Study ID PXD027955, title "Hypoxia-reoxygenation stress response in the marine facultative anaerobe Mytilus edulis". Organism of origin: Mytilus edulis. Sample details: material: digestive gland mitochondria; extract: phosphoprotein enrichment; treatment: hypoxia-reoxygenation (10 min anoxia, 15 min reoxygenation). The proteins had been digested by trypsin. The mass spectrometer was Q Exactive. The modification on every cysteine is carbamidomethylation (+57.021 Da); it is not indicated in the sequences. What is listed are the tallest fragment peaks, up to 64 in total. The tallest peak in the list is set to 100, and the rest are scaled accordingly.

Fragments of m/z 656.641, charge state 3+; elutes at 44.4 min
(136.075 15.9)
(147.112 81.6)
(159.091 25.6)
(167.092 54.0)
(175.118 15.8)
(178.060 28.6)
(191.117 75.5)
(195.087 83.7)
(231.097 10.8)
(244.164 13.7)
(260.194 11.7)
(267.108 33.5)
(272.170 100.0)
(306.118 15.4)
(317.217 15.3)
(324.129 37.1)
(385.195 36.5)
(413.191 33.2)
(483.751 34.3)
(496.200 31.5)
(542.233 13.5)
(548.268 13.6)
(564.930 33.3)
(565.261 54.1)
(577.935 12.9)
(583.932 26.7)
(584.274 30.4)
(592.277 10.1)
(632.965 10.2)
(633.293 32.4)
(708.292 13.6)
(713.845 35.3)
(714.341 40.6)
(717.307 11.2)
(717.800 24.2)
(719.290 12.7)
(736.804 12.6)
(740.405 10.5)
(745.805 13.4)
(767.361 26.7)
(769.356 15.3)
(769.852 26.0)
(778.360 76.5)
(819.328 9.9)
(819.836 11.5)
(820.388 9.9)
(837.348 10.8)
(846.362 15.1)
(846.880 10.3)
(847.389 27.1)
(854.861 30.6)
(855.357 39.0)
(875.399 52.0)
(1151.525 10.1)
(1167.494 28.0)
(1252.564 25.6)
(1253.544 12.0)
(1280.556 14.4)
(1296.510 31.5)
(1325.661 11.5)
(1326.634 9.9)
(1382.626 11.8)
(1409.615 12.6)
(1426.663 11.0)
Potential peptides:
#1 AFGHETTEEDRYNTGIK: 99%
Formula: C84H126N24O31
Calculated mass: 1966.9021 Da
Matched intensity: 48%
Cleavages seen: 9 of 16
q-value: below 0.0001
Protein: ABCB10 (MEDL_57442, A0A8S3UIP7)
Protein's organism: Mytilus edulis
Residues whose order the peaks leave open: A1-F2, T6-E8, D10-T14
What each peak is: 147.112 y1 | 778.360 y13 2+ | 191.117 a2 | 565.261 y14 3+ iso1 | 875.399 y15 2+ | 714.341 y12 2+ iso1 | 855.357 b8-H2O | 324.129 GHE internal | 385.195 a4 | 713.845 y12 2+ | 483.751 y8 2+ | 564.930 y14 3+ | 413.191 b4 | 854.861 b15 2+ | 583.932 y15 3+ | 769.852 y13-NH3 2+ | 136.075 imm Y | 306.118 GHE-H2O internal | 317.217 y3 | 769.356 y13-H2O 2+ | 548.268 y9 2+ | 542.233 b5 | 260.194 y2 | 1426.663 y12